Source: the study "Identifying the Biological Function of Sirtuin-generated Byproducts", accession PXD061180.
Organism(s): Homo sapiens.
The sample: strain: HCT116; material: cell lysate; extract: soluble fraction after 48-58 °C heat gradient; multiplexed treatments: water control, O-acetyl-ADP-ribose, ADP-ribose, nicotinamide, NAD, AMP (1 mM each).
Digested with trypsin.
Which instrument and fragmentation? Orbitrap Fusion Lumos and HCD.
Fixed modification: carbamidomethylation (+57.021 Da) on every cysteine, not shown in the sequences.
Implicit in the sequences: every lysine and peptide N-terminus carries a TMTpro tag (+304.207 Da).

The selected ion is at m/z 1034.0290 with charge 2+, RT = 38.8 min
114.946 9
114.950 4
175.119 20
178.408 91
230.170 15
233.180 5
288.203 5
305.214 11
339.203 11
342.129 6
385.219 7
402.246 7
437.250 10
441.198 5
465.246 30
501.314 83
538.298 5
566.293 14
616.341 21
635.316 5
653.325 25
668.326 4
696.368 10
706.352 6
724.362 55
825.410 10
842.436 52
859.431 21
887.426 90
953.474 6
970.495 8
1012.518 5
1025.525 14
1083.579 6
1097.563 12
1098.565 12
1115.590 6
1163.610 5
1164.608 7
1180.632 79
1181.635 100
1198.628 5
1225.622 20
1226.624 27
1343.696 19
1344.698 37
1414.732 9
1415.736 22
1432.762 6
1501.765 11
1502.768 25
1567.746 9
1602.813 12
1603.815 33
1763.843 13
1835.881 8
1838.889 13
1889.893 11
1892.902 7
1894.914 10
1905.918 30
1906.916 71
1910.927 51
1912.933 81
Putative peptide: CTSAYPLQPEDVNLR
Match probability: 99%
Mods: only the fixed ones | Calculated mass: 2066.0427 Da | Precursor error: +0.3 ppm | Share of listed intensity explained: 59% | Bonds covered: 13 of 14 | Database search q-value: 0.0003 | Source protein: N-acetylneuraminate-9-phosphate synthase (NANS, Q9NR45) | Residues: 184-198 | Protein's organism: Homo sapiens | Observed mass: 2066.043 Da | Residues the ladder does not order: P9-E10
Peak assignments: 1181.64 -> y10 13C, 887.43 -> b5, 501.31 -> y4, 1180.63 -> y10, 724.36 -> b4, 842.44 -> y7, 465.25 -> b1, 1226.62 -> b8 13C, 653.33 -> b3, 859.43 -> a5, 616.34 -> y5, 1225.62 -> b8, 175.12 -> y1, 1343.70 -> y11, 566.29 -> b2, 1098.57 -> b7 13C, 1097.56 -> b7, 1602.81 -> y14, 1501.77 -> y13, 305.21 -> whole tag, 339.20 -> int(PLQ), 825.41 -> y7-NH3, 437.25 -> a1, 696.37 -> a4, 1414.73 -> y12, 970.50 -> y8, 402.25 -> y3, 385.22 -> y3-NH3, 706.35 -> b4-H2O, 1083.58 -> y9, 342.13 -> int(PED), 953.47 -> y8-NH3, 538.30 -> a2, 635.32 -> b3-H2O, 288.20 -> y2, 1163.61 -> y10-NH3, 441.20 -> int(PEDV), 668.33 -> int(PEDVNL)